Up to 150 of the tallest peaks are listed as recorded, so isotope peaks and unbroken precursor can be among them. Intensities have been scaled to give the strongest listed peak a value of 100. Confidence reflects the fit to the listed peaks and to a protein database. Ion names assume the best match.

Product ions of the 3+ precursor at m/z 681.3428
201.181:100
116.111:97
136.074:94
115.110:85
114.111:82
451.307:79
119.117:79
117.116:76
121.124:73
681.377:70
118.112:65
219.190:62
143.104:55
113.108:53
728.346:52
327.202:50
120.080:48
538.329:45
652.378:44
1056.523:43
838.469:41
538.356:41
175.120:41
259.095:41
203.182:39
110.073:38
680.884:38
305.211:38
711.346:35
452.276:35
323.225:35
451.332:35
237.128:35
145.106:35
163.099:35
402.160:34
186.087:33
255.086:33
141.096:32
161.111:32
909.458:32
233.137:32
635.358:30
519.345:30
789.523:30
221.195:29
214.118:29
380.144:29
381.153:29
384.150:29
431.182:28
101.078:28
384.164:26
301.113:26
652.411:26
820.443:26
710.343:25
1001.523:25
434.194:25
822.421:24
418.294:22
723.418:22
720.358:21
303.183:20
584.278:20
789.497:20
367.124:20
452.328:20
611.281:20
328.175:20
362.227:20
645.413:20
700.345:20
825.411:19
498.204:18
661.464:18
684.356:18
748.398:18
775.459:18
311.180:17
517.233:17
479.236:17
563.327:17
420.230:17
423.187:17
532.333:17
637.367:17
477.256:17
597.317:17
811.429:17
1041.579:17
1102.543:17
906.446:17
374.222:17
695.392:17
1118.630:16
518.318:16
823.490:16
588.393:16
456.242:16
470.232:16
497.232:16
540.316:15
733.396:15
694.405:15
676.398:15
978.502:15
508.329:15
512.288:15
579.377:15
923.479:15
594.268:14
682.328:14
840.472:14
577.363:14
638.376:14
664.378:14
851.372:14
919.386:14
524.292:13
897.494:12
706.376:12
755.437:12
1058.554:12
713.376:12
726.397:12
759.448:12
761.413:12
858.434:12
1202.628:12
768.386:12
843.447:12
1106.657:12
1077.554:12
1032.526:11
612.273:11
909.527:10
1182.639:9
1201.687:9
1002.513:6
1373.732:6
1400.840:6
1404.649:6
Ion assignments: 113.108 [tag reporter], 114.111 [tag reporter], 115.110 [tag reporter], 116.111 [tag reporter], 117.116 [tag reporter], 118.112 [tag reporter], 119.117 [tag reporter], 136.074 [immonium Y], 301.113 [b3+], 305.211 [cleaved tag], 327.202 [int. LNV], 362.227 [y4++], 380.144 [int. TYD], 384.150 [b4-H2O+], 402.160 [b4+], 451.307 [y1+], 497.232 [b5-H2O+], 498.204 [b5-NH3+], 538.356 [y2+], 611.281 [b6-H2O+], 612.273 [b6-NH3+], 635.358 [y3-NH3+], 652.378 [y3+], 706.376 [y4-NH3+], 710.343 [b7-H2O+], 711.346 [b7-NH3+], 723.418 [y4+], 728.346 [b7+], 755.437 [y11-H2O++], 820.443 [y5-H2O+], 838.469 [y5+], 923.479 [b9-NH3+], 1001.523 [y6+], 1002.513 [y6+ M+1], 1041.579 [b10+], 1102.543 [y7+]
Leading candidate: DGQTLNVLVTYDANSK[iTRAQ8plex]
Probability correct: 99%
PTMs: an iTRAQ 8-plex tag on K16 | Chemical formula: C81[13C]7H144N23[15N]O31 | Calculated mass: 2041.0635 Da | Cleavages seen: 10 of 15 | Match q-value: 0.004

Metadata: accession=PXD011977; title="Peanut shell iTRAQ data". Organism of origin: Arachis hypogaea. Conditions of this sample: run type: fraction series; material: shell; extract: high-pH reversed-phase peptide fraction; itraq channels: mixed treatment conditions. The digesting enzyme was trypsin. Note that the instrument was TripleTOF 5600.